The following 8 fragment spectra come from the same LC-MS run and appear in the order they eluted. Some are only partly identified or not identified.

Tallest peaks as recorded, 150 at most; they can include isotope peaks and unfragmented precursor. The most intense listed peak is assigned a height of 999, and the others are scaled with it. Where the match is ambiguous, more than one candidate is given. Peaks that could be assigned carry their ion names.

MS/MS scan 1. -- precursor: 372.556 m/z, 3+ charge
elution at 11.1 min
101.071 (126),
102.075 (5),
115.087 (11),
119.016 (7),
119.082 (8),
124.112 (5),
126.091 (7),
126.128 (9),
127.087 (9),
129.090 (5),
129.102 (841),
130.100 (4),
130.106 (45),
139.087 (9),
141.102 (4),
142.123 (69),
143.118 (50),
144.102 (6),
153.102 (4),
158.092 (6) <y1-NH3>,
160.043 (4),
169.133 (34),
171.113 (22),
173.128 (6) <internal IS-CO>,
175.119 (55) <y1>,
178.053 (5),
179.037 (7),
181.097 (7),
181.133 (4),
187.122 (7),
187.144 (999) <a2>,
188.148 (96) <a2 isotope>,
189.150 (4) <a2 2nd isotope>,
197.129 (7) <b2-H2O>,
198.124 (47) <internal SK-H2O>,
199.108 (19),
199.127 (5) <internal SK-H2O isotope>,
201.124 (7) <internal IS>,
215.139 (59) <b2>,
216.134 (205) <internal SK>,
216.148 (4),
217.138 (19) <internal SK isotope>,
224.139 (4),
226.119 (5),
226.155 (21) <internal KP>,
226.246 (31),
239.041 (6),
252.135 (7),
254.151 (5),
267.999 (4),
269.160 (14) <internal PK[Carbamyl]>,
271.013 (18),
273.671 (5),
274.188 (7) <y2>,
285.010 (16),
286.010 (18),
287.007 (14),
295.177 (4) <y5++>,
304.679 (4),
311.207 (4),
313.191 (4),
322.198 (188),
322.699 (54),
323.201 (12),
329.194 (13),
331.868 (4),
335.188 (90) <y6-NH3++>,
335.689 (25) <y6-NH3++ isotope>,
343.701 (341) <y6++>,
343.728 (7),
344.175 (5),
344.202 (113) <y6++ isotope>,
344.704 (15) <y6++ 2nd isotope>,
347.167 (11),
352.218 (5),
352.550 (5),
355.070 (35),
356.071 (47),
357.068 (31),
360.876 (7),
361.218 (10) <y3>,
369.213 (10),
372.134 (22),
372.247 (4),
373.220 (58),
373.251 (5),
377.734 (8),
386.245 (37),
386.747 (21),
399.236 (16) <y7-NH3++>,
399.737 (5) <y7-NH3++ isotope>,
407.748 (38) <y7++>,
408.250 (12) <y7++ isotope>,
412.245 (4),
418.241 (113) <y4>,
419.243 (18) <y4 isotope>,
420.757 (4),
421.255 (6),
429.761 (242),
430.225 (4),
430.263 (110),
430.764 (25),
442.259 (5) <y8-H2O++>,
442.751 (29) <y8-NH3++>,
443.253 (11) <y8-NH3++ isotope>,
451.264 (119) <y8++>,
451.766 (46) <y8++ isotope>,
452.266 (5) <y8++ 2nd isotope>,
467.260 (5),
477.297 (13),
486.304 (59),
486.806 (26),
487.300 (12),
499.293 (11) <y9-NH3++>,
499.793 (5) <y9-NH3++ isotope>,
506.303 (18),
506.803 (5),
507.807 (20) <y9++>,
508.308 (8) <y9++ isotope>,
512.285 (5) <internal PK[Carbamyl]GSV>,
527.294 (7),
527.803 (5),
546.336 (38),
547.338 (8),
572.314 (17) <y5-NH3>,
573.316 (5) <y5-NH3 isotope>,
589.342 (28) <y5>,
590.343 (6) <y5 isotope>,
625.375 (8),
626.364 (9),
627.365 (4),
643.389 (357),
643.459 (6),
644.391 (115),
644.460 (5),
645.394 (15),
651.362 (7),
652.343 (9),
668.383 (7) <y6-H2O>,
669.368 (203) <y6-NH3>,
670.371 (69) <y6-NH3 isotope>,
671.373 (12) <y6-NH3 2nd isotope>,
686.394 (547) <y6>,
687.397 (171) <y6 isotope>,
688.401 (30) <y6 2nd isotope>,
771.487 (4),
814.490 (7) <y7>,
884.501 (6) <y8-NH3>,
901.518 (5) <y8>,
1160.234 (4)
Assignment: TISKPK[Carbamyl]GSVR - 0.85; or other - 0.15
Modifications: carbamylation on K6; Chemical formula: C47H86N16O15; Theoretical neutral mass: 1114.6459 Da; Matched intensity: 54%

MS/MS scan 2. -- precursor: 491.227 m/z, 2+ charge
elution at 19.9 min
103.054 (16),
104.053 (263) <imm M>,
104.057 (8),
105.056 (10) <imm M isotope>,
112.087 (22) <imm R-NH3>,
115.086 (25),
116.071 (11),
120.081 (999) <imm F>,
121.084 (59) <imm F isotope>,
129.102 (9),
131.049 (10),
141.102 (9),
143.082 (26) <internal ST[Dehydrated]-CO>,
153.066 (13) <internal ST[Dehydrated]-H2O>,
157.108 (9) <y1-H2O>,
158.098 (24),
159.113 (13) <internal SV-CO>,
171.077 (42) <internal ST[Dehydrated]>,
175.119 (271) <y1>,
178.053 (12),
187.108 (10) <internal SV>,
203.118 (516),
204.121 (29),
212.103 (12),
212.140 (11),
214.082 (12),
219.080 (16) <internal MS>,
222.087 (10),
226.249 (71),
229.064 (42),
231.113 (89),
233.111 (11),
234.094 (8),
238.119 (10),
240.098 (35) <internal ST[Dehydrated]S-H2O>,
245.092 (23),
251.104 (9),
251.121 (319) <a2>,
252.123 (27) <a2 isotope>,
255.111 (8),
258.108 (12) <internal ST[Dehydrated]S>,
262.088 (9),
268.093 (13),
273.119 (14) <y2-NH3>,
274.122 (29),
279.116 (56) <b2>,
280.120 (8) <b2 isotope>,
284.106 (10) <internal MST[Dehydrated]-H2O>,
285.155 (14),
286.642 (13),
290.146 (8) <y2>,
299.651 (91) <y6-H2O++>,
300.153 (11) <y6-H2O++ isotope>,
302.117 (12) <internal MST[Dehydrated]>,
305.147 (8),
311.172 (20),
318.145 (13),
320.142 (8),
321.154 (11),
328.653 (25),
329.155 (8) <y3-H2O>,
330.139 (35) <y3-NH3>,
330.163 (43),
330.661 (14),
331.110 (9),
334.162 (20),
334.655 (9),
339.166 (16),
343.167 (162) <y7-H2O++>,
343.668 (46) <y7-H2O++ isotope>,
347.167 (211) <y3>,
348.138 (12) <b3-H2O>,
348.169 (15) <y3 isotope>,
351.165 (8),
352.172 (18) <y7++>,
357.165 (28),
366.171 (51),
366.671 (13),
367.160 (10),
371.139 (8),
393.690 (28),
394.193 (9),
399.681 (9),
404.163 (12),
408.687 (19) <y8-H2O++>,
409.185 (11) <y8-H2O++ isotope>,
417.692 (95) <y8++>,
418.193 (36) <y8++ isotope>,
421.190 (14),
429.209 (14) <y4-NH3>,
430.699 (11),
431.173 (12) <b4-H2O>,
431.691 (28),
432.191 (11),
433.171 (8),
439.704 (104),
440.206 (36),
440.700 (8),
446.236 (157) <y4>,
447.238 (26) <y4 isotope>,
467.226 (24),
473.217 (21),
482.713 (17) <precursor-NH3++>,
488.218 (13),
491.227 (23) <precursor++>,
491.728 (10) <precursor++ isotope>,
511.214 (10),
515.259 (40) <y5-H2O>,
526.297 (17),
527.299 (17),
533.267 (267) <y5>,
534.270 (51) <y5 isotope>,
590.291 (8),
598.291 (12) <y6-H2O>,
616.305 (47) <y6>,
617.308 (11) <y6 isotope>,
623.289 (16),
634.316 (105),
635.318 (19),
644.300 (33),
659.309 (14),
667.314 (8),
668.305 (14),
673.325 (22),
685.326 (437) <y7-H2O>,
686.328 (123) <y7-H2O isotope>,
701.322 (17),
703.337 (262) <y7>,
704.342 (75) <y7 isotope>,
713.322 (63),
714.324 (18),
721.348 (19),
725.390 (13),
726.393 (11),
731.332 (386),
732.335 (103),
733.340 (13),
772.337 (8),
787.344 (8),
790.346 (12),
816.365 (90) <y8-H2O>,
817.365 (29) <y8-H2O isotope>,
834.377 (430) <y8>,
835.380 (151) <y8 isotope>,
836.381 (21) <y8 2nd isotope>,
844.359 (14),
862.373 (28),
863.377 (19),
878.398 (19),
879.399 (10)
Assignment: FMST[Dehydrated]SVGDR - 0.50; or FMS[Dehydrated]TSVGDR - 0.40
The site of the modification is ambiguous.

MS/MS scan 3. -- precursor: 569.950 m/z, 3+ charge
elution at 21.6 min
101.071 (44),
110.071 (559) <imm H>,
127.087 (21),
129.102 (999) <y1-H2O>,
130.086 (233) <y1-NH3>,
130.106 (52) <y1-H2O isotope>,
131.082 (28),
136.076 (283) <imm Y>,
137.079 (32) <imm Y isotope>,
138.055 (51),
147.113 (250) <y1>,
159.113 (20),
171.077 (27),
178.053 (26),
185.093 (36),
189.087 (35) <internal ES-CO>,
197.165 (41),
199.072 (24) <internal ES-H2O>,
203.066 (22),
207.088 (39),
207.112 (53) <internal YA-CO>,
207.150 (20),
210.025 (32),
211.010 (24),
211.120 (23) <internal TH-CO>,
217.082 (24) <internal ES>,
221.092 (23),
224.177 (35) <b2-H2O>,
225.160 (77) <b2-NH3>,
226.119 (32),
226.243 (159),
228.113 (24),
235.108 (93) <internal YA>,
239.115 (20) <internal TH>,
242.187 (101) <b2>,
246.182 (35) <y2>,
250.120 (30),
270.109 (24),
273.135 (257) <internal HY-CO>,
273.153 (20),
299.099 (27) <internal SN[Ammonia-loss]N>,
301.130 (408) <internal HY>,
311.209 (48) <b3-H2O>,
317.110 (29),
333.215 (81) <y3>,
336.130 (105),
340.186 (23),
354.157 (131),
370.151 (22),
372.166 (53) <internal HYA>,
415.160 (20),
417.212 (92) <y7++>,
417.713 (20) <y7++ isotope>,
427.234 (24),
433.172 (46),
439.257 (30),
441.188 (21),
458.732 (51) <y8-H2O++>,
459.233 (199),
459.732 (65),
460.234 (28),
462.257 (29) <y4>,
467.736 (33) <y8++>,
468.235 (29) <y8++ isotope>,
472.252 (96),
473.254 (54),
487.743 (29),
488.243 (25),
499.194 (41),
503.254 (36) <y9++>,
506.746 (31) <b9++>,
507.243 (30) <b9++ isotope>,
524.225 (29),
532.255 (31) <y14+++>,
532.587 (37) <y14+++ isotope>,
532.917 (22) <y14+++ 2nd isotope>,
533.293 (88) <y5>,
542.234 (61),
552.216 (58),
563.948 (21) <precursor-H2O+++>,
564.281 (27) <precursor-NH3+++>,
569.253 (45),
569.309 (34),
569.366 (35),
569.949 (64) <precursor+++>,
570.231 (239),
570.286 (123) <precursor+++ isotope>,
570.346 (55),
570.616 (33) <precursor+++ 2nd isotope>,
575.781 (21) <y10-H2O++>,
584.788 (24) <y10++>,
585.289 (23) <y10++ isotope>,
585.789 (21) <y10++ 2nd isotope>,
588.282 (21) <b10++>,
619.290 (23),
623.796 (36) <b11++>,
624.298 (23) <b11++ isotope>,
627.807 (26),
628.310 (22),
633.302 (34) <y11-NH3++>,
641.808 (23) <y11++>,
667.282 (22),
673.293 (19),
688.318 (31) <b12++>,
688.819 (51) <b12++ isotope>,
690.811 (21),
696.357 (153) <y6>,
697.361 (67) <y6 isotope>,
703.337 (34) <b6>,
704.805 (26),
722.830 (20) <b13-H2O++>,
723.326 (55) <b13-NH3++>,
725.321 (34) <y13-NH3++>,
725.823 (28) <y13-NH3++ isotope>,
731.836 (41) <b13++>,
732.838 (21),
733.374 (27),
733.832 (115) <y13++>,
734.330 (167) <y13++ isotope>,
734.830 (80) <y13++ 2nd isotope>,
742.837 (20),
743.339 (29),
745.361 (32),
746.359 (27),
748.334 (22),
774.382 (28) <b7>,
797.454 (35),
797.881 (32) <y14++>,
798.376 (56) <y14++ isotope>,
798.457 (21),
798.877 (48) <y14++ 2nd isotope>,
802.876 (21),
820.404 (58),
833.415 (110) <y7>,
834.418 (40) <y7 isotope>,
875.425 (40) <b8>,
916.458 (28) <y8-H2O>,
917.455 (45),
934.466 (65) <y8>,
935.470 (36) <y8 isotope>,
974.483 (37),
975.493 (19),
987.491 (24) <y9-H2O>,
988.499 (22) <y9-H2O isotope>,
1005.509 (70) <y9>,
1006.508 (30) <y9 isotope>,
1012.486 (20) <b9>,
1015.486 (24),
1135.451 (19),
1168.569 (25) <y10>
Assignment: LKSN[Ammonia-loss]NYATHYAESVK - 0.55; or LKSNN[Ammonia-loss]YATHYAESVK - 0.20; or other - 0.25
The site of the modification is ambiguous.

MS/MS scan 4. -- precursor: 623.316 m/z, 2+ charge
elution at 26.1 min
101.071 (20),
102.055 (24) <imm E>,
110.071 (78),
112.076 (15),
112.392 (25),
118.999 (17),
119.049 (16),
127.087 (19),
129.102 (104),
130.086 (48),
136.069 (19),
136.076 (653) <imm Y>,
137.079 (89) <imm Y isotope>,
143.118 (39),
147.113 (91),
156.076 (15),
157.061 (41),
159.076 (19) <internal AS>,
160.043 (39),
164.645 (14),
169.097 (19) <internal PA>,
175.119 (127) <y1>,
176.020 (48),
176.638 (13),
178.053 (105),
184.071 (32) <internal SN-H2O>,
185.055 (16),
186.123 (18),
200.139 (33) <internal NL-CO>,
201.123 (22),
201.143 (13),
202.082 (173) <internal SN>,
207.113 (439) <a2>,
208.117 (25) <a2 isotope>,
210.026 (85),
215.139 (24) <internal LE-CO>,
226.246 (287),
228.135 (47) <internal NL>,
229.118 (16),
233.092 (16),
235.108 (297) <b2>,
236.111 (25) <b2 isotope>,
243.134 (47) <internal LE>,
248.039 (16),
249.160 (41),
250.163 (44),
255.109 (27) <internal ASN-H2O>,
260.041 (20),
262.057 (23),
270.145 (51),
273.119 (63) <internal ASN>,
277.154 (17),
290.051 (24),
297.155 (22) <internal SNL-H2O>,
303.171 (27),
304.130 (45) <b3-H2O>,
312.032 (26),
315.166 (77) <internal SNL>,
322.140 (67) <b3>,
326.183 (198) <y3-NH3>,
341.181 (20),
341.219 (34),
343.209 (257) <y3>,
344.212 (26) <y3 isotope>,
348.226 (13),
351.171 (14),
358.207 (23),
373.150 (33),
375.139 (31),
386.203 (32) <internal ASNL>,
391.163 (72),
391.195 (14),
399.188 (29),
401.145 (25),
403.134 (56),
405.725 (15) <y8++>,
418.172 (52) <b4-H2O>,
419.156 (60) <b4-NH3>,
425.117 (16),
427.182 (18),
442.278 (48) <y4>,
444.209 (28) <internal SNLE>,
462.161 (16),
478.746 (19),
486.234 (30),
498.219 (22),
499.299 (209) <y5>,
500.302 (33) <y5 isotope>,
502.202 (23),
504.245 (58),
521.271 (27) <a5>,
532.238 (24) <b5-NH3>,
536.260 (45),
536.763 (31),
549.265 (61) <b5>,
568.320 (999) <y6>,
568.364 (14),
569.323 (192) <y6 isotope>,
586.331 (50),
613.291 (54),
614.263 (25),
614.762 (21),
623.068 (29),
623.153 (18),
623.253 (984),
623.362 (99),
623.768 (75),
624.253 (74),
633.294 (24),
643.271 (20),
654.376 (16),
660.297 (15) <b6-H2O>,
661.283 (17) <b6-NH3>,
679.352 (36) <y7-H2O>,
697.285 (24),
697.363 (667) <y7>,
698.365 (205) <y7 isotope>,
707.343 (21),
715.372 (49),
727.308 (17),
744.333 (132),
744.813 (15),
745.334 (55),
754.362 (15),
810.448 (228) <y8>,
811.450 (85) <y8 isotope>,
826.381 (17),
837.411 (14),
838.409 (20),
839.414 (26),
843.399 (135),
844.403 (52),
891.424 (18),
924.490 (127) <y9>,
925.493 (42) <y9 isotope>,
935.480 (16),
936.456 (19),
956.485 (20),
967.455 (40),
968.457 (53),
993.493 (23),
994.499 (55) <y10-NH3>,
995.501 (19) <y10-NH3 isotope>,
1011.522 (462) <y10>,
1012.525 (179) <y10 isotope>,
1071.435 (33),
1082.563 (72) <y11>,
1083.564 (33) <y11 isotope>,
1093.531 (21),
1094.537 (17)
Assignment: YASNLES[Dehydrated]GVPAR - 0.60; or YASNLE[Dehydrated]SGVPAR - 0.25
The site of the modification is ambiguous.

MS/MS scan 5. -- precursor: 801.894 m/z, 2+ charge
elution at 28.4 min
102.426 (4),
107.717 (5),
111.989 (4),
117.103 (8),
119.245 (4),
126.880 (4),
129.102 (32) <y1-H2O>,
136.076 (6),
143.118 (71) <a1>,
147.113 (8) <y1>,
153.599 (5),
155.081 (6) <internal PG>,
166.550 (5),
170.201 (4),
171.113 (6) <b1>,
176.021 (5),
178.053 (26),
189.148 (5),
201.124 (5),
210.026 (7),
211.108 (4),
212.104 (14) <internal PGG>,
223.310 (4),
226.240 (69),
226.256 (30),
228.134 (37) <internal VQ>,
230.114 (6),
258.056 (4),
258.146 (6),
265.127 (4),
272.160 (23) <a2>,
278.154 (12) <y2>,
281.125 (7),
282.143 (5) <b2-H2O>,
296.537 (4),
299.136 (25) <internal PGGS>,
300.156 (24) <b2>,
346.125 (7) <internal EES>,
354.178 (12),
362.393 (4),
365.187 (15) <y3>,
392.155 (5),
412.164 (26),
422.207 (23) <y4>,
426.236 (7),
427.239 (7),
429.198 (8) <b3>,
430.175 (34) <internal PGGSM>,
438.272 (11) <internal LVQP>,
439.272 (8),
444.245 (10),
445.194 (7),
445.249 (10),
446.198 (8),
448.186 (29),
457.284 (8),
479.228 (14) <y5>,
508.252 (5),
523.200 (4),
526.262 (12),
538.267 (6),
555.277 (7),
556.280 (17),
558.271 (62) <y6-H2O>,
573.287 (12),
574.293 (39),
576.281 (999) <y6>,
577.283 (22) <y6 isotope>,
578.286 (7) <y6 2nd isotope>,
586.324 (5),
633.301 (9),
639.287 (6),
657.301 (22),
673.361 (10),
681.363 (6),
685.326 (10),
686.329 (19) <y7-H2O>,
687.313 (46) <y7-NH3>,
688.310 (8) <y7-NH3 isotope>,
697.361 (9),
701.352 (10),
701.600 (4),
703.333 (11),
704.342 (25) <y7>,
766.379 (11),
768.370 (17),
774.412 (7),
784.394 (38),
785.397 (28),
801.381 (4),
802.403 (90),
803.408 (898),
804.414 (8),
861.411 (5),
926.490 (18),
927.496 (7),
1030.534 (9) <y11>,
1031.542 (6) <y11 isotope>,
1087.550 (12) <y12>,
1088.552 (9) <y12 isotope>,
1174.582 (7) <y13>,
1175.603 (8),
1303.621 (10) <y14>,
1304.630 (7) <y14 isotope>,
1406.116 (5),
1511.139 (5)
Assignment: [Carbamidomethyl]-LEESGGGLVQPGGSMK - 0.70; or LE[Carbamidomethyl]ESGGGLVQPGGSMK - 0.05; or other - 0.25
The site of the modification is ambiguous.

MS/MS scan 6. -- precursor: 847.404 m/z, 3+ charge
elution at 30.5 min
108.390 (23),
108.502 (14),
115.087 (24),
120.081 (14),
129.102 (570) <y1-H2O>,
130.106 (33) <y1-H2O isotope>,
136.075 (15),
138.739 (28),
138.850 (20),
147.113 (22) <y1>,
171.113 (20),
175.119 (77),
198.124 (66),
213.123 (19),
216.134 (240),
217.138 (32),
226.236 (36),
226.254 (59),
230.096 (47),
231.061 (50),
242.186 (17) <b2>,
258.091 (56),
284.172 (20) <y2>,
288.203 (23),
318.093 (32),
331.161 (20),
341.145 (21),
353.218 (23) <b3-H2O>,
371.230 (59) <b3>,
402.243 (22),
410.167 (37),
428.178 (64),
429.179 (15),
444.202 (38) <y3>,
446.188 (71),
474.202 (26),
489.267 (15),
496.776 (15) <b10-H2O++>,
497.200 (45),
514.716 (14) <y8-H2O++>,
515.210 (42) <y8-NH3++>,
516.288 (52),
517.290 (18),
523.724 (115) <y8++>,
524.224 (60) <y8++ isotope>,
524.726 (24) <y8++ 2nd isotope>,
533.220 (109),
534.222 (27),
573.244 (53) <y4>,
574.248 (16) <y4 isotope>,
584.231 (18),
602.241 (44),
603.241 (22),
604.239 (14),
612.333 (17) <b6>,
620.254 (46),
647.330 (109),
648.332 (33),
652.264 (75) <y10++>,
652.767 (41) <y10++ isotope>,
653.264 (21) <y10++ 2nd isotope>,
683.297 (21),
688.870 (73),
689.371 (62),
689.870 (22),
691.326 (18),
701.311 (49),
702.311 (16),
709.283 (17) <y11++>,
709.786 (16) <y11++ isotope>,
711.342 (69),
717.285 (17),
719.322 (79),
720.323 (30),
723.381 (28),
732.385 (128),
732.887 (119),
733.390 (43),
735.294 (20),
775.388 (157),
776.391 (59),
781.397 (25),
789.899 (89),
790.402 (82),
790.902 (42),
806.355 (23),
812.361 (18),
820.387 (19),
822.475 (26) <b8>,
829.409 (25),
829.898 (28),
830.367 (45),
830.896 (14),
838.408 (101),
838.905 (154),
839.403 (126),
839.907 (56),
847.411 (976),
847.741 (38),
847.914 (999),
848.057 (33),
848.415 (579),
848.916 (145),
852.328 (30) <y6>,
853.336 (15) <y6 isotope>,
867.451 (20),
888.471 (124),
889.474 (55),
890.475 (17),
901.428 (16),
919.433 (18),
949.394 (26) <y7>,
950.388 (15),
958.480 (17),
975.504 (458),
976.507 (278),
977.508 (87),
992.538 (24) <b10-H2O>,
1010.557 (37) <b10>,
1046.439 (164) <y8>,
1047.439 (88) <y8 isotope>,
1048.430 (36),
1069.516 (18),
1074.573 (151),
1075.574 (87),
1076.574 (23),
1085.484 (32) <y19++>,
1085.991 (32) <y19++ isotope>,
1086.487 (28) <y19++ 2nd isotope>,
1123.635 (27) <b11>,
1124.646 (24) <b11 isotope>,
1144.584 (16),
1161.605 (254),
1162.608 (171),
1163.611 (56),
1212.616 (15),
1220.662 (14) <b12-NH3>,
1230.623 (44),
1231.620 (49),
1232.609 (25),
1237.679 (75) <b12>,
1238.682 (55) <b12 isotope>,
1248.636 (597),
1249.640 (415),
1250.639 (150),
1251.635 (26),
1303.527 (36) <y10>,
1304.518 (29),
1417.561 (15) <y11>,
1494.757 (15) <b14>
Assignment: KLEPSGPISTINPC[Carbamidomethyl]PPC[Trioxidation]KEC[Carbamidomethyl]HK - 0.85; or other - 0.15
Modifications: carbamidomethylation on C14, trioxidation on C17 and carbamidomethylation on C20; Chemical formula: C106H174N30O36S3; Theoretical neutral mass: 2539.1869 Da; Matched intensity: 18%

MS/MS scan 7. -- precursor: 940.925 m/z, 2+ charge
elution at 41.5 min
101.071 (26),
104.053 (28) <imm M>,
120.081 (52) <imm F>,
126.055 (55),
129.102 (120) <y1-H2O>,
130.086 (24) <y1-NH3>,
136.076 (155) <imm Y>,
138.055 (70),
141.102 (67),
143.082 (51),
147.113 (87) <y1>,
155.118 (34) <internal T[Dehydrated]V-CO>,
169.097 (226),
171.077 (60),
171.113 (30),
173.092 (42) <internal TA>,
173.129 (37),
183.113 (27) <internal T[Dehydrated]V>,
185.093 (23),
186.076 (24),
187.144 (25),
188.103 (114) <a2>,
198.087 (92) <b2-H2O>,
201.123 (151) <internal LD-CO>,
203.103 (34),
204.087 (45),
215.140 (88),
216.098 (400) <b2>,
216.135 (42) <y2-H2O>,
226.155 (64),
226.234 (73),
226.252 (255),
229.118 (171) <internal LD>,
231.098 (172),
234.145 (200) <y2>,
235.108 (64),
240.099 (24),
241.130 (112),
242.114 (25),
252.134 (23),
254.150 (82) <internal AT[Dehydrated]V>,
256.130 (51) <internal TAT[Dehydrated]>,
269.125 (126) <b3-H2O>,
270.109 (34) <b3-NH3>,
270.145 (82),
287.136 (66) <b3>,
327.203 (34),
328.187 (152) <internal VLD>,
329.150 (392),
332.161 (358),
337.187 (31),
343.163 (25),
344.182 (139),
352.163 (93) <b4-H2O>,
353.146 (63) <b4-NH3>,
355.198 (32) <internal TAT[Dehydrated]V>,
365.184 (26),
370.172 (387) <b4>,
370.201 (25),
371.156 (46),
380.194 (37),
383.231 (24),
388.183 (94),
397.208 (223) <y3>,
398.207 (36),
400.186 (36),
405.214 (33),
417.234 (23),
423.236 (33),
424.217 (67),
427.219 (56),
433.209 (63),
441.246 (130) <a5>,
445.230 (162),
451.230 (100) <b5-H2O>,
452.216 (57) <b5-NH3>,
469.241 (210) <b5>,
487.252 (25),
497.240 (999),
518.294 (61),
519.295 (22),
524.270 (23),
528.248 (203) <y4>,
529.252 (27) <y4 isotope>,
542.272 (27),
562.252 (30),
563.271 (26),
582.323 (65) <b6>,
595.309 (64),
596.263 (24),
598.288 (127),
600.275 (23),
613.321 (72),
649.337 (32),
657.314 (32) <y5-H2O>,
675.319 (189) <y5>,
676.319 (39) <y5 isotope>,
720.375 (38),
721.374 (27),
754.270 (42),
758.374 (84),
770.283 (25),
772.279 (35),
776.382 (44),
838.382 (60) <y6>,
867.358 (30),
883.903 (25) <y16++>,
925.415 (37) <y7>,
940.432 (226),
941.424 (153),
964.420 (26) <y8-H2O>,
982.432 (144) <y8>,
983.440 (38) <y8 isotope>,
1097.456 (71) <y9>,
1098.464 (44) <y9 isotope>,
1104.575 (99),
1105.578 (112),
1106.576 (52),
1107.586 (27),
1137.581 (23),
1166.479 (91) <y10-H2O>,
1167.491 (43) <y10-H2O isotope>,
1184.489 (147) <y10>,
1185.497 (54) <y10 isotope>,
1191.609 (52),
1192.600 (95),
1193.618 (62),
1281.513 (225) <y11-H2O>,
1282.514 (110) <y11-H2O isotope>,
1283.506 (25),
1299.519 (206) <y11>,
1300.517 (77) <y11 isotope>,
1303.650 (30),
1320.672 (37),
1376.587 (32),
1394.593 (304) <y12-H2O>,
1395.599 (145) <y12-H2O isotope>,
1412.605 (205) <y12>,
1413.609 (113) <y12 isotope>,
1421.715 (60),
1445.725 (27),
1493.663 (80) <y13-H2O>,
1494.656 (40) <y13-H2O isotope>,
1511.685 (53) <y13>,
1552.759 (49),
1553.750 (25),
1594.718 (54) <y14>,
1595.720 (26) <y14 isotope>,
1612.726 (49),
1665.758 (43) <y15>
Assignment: NTAT[Dehydrated]VLDSDGSYFMYSK - 0.90
Modifications: dehydration on T4; Chemical formula: C83H121N19O29S; Theoretical neutral mass: 1879.8298 Da; Matched intensity: 50%

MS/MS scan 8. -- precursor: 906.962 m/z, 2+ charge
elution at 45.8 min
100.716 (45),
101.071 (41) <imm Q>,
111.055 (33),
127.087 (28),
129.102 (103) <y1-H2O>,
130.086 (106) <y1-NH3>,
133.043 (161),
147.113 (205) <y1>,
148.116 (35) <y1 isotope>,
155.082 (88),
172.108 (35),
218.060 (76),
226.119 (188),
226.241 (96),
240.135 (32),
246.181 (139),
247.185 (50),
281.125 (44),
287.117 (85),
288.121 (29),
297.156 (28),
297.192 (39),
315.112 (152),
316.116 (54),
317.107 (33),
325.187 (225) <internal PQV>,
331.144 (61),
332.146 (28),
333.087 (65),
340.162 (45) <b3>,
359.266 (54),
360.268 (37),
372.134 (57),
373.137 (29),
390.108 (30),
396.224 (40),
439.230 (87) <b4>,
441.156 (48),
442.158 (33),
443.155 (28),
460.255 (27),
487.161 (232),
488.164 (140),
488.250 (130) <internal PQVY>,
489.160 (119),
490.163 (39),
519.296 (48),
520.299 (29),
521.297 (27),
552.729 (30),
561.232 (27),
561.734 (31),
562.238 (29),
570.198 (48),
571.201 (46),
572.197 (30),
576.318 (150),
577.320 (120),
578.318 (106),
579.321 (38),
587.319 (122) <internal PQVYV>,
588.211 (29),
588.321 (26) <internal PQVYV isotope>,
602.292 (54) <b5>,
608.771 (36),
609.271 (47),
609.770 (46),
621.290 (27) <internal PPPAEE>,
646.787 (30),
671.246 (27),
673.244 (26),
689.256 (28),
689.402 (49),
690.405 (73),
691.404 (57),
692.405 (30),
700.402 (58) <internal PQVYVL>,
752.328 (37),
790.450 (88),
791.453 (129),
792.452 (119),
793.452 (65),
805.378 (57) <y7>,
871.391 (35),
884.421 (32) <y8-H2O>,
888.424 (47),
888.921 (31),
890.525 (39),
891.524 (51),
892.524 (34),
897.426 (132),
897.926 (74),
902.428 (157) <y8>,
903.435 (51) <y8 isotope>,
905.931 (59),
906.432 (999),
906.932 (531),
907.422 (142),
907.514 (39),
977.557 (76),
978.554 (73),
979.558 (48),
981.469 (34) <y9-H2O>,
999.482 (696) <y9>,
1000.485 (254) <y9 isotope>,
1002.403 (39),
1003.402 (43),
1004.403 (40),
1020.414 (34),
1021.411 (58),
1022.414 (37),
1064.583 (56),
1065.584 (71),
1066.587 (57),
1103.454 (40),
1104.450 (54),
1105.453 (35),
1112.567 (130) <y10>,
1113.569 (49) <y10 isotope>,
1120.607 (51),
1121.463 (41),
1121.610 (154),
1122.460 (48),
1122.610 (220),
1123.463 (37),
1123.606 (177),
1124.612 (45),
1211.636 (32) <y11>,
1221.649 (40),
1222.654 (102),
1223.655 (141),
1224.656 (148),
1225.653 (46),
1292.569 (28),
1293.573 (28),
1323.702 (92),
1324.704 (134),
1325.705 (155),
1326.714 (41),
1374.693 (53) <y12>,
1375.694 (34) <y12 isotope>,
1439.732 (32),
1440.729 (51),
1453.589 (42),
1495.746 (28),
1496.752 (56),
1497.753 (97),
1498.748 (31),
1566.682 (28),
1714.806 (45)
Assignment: [Carbamyl]-APQVYVLPPPAEEMTK - 0.85; or other - 0.15
Modifications: carbamylation on the N-terminus; Chemical formula: C82H129N19O25S; Theoretical neutral mass: 1811.9128 Da; Matched intensity: 23%

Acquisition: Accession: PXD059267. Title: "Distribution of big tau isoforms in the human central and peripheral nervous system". The material is from Homo sapiens. Tissue homogenates; tau immunoprecipitated with antibody cocktail, reduced/alkylated, on-bead trypsin digestion, HLB desalting; nanoLC C18 (HSS T3) 55 min gradient on Orbitrap Exploris 480, positive mode DDA with HCD. Recorded for this sample: material: spinal cord. Enzyme used for proteolysis: trypsin. MS/MS on Orbitrap Exploris 480, fragmentation by HCD.